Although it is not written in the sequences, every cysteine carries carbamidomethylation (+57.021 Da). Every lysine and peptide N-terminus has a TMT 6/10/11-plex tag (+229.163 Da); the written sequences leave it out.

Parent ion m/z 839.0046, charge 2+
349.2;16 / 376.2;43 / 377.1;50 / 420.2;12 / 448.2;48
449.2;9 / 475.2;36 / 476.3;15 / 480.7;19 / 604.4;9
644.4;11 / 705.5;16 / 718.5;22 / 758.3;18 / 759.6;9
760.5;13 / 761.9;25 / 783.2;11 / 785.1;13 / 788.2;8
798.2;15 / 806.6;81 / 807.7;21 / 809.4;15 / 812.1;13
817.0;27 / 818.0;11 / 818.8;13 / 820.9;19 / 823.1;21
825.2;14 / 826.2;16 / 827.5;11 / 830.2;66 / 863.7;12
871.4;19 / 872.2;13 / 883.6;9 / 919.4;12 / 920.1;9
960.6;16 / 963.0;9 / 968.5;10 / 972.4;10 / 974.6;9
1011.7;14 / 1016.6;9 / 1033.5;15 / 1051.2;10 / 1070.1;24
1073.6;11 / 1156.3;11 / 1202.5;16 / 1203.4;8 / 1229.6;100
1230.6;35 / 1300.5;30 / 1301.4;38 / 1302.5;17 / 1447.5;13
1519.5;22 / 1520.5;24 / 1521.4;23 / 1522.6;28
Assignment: FAPVNITTEVK
Probability correct: 0.99
Mods: only the fixed ones; Formula: C72[13C]8H131N15[15N]2O21; Calculated mass: 1675.9915 Da; Error: +1.9 ppm; Matched intensity: 55%; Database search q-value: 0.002; Measured neutral mass: 1675.995 Da; Cleavage: one end was not made by the enzyme; Residues the ladder does not order: P3-V4
Peak identities:
349.2,a1
376.2,y1
377.1,b1
420.2,a2
448.2,b2
449.2,b2 isotope
475.2,y2
476.3,y2 isotope
604.4,y3
644.4,b4
705.5,y4
758.3,b5
806.6,y5
807.7,y5 isotope
830.2,p-H2O²⁺
871.4,b6
919.4,y6
972.4,b7
1033.5,y7
1073.6,b8
1202.5,b9
1203.4,b9 isotope
1229.6,y9
1230.6,y9 isotope
1301.4,b10
1302.5,b10 isotope

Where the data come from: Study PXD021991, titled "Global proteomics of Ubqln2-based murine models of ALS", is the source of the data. Species listed for the study: Homo sapiens and Mus musculus. Recorded for this sample: material: hippocampus; tmt channels: Ubqln2 knockout and wild type littermates mixed; method: TMT10-plex SPS-MS3, Orbitrap Fusion; fraction: 2. The proteins were cleaved with trypsin. Fragmentation technique: CID. The fragment scans are low resolution (about ±0.5 m/z).